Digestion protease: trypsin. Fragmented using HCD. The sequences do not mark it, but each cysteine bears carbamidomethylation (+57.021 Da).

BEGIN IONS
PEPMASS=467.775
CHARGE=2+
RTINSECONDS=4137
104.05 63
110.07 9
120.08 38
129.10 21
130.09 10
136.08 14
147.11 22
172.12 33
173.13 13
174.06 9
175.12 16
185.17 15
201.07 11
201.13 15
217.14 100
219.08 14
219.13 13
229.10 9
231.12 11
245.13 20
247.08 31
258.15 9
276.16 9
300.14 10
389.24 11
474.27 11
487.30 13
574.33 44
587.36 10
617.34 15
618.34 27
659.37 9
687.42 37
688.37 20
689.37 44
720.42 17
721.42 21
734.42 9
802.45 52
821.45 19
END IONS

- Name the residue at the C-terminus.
  It is lysine (K).

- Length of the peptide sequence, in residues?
  8 residues.

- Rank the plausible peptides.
  - LSFINNVK, probability 99%

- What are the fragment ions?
  689.37 -> b6, 120.08 -> immonium F, 147.11 -> y1, 129.10 -> y1-H2O, 821.45 -> y7, 201.13 -> b2, 173.13 -> a2, 474.27 -> y4, 130.09 -> y1-NH3, 587.36 -> y5, 734.42 -> y6

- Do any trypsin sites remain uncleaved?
  No, none.

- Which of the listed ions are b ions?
  b2 and b6.

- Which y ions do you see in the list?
  y1, y4, y5, y6 and y7.